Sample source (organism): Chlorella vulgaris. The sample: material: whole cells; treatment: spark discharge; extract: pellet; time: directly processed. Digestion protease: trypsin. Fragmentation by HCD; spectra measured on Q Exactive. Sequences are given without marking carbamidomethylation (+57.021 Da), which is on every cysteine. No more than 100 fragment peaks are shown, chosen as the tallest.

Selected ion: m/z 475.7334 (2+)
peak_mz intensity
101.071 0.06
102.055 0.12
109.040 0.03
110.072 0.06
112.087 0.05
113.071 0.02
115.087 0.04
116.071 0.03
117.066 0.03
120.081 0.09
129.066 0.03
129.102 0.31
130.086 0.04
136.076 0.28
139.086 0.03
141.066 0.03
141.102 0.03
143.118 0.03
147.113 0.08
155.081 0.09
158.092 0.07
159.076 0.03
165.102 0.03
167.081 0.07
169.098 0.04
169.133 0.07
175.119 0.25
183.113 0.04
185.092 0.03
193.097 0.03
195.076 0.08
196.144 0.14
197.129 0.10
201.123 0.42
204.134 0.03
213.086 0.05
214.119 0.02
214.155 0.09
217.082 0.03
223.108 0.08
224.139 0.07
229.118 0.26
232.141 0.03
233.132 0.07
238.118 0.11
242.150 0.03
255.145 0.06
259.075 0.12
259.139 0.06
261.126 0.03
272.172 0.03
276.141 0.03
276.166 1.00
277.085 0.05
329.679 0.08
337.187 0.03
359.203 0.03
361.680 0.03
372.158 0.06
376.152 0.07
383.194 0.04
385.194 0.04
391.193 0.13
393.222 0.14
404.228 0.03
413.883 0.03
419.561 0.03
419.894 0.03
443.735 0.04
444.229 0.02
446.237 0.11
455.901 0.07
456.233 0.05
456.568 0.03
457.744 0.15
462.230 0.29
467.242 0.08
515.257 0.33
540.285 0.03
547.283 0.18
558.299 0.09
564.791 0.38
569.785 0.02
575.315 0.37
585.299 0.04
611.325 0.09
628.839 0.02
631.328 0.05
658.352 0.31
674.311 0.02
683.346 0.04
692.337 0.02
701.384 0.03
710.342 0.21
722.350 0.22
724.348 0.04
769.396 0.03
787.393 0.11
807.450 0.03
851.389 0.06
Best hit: VEM[Oxidation]LADTR
How sure: near certain, 99%
Other candidates: -
Mods: oxidation on M3 | Theoretical neutral mass: 949.4539 Da | Matched intensity: 43% | Cleavages seen: 7 of 7 | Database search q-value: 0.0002 | Taxon: Chlorella vulgaris | Measured neutral mass: 949.452 Da | Order not shown by the fragments: none
Matched peaks:
y1	175.12
y2	276.17
y3	391.19
y4	462.23
y5	575.32
y6	722.35
y6^2	361.68
y7	851.39
b2	229.12
b3	376.15
y1-NH3	158.09
y2-NH3	259.14
y4-NH3^2	223.11
y6-CH4SO	658.35
y6-CH4SO^2	329.68
y7-CH4SO	787.39
a2	201.12
precursor-CH4SO^2	443.74
Imm-E	102.06
Imm-R-NH3	112.09